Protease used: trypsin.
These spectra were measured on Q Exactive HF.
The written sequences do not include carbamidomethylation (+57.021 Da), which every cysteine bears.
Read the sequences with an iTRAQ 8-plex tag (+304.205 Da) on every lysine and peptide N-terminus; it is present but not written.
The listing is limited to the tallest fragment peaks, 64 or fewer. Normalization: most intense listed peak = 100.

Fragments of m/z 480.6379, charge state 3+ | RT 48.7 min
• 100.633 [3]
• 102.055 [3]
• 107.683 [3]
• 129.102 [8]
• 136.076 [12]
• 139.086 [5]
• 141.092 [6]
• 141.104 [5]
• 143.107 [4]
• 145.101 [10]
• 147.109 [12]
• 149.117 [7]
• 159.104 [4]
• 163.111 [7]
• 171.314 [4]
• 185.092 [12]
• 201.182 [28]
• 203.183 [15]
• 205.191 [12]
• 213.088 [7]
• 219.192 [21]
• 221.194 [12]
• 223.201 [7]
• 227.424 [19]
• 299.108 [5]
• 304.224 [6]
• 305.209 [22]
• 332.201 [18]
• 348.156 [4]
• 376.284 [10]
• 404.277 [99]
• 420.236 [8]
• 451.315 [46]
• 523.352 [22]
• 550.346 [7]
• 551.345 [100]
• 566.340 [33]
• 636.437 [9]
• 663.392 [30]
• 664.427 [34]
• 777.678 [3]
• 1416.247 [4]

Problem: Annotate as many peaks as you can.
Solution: 451.315 -> y1, 566.340 -> y2, 663.392 -> y3, 332.201 -> y3++, 404.277 -> b1, 551.345 -> b2, 664.427 -> b3, 376.284 -> a1, 523.352 -> a2, 636.437 -> a3, 305.209 -> intact tag

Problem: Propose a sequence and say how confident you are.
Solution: VFLLPDK
Probability correct: 0.99
Alternatives: -

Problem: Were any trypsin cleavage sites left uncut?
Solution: Missed cleavages: none.